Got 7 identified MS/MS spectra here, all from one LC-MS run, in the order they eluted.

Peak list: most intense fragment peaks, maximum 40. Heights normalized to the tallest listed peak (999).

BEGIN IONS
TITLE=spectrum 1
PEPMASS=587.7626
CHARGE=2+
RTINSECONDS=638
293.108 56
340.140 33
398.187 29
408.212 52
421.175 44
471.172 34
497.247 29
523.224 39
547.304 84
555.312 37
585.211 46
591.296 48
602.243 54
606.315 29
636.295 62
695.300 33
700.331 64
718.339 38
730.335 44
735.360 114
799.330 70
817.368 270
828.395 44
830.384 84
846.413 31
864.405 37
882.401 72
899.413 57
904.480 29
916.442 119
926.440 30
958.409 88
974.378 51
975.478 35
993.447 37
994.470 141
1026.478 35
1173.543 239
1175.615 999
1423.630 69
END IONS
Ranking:
#1 EEVSKYQEY 0.99
Monoisotopic mass: 1173.5190 Da
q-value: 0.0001
Ion assignments: 602.243 = y(4), 730.335 = y(5), 817.368 = y(6), 916.442 = y(7), 864.405 = b(7), 993.447 = b(8), 293.108 = y(2)-18, 421.175 = y(3)-18, 585.211 = y(4)-17, 899.413 = y(7)-17, 718.339 = b(6)-18

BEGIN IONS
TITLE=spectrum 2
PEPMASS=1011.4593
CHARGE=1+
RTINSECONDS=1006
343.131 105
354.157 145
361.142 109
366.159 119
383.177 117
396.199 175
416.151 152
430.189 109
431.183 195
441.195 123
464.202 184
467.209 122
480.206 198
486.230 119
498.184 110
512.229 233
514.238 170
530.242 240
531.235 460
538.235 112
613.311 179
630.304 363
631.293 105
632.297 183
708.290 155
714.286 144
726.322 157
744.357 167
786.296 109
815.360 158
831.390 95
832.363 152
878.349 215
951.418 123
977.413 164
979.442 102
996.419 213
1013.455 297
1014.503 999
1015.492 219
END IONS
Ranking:
#1 REVCGTPSY 0.90
Monoisotopic mass: 1010.4491 Da
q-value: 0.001
Ion assignments: 366.159 = y(3), 467.209 = y(4), 726.322 = y(7), 708.290 = y(7)-18

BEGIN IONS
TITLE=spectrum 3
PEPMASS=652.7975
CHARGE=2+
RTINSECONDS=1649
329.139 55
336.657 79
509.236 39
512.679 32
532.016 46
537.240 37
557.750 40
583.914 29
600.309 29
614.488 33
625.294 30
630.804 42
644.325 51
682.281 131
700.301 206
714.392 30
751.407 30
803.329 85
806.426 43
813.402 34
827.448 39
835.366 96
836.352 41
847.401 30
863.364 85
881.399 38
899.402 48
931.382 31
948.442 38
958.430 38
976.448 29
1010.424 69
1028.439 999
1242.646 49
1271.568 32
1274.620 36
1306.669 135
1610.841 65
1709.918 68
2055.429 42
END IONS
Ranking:
#1 IYPQSHSYYF 0.99
Monoisotopic mass: 1303.5873 Da
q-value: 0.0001
Ion assignments: 329.139 = y(2), 803.329 = y(6), 931.382 = y(7), 1028.439 = y(8), 813.402 = b(7), 976.448 = b(8), 1010.424 = y(8)-18, 958.430 = b(8)-18, 948.442 = a(8), 537.240 = internal PQSHS, 700.301 = internal PQSHSY

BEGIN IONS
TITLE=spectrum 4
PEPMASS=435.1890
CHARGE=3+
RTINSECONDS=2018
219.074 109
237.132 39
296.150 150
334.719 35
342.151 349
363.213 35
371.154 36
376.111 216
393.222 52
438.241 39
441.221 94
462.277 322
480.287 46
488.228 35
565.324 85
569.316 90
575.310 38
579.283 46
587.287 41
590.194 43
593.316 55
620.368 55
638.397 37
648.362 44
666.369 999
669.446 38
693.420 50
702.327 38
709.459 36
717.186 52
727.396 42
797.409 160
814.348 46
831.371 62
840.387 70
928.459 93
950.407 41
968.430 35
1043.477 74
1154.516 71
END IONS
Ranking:
#1 MEDMMPKVHW 0.99
Monoisotopic mass: 1302.5559 Da
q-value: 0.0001
Ion assignments: 342.151 = y(2), 441.221 = y(3), 569.316 = y(4), 666.369 = y(5), 797.409 = y(6), 928.459 = y(7), 1043.477 = y(8), 376.111 = b(3), 1154.516 = y(9)-18, 237.132 = internal VH, 462.277 = internal PKVH, 488.228 = internal MMPK

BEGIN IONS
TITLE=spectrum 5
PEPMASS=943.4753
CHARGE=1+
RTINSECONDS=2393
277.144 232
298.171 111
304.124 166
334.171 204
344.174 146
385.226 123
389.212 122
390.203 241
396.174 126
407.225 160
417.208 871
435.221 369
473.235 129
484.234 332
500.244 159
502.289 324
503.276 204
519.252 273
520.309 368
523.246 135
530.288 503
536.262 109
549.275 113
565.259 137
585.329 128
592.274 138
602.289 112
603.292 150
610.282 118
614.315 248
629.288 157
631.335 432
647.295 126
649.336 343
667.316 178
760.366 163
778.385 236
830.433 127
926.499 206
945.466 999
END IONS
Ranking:
#1 LYGTITEF 0.99
Monoisotopic mass: 942.4698 Da
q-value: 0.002
Ion assignments: 396.174 = y(3), 610.282 = y(5), 667.316 = y(6), 277.144 = b(2), 334.171 = b(3), 435.221 = b(4), 649.336 = b(6), 778.385 = b(7), 592.274 = y(5)-18, 417.208 = b(4)-18, 530.288 = b(5)-18, 631.335 = b(6)-18, 760.366 = b(7)-18, 407.225 = a(4), 344.174 = internal ITE

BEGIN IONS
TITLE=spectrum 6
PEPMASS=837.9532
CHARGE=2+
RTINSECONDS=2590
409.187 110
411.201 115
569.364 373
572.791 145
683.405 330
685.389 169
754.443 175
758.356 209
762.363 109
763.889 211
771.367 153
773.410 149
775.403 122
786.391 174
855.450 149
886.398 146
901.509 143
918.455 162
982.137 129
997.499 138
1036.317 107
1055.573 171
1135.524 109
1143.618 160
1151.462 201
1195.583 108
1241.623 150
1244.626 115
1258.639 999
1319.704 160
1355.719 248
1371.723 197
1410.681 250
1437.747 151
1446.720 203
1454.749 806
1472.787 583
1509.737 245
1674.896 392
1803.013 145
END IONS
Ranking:
#1 LIDKVNAFNQDITAL 0.99
Monoisotopic mass: 1673.8988 Da
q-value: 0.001
Ion assignments: 569.364 = b(5), 683.405 = b(6), 754.443 = b(7), 901.509 = b(8), 1143.618 = b(10), 1258.639 = b(11), 1371.723 = b(12), 1241.623 = b(11)-17, 1454.749 = b(13)-18, 763.889 = b(14)-17^2+, 1674.896 = precursor

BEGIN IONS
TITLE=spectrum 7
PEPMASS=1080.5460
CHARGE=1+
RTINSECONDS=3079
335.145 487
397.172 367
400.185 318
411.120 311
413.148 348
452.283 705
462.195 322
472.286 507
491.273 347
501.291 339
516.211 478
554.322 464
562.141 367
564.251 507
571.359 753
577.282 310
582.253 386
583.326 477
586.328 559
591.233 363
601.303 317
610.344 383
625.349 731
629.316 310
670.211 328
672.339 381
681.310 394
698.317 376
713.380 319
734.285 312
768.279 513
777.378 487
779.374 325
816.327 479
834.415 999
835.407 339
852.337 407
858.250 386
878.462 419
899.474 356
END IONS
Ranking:
#1 FVGPVVGGWY 0.90
Monoisotopic mass: 1079.5440 Da
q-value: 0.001
Ion assignments: 777.378 = y(7), 834.415 = y(8), 713.380 = b(8), 899.474 = b(9), 835.407 = y(8) M+1

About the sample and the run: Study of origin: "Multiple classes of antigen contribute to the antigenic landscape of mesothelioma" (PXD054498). Taxonomy: Homo sapiens. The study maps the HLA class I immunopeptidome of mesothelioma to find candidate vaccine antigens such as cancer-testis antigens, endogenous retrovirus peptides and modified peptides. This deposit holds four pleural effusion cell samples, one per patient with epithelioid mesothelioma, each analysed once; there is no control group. Undigested sample; no protease applied. Data acquired on Bruker Daltonics timsTOF series.